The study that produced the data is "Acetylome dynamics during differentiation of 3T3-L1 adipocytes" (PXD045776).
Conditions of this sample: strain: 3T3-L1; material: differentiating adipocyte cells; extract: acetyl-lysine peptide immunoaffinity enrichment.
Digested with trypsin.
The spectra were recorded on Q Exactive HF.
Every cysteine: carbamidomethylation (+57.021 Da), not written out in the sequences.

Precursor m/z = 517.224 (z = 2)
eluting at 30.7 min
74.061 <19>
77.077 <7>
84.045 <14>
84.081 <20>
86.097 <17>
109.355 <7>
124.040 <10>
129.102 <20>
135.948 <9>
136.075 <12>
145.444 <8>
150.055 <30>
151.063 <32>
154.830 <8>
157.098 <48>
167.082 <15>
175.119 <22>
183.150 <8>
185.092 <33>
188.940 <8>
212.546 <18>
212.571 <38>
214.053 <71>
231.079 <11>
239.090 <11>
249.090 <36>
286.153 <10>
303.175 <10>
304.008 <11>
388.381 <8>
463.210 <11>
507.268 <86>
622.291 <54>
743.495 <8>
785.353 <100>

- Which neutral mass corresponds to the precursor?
  1032.433 Da, found by subtracting 1.00728 from the m/z and multiplying the difference by 2.

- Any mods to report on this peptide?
  Yes - oxidation on M2.

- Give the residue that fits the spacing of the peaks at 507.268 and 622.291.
  A difference of 115.023 is observed; it matches aspartate (D), residue mass 115.027.

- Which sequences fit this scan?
  TM(+15.99)YDGFQR, 0.99

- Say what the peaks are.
  a(1) at 74.061, imm(Q-NH3) at 84.045, imm(Y) at 136.075, y(1) at 175.119, b(2)-CH4SO at 185.092, b(2)-H2O at 231.079, b(2) at 249.090, y(2)-NH3 at 286.153, y(2) at 303.175, y(4) at 507.268, y(5) at 622.291, y(6) at 785.353

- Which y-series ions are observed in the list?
  y1, y2, y4, y5 and y6.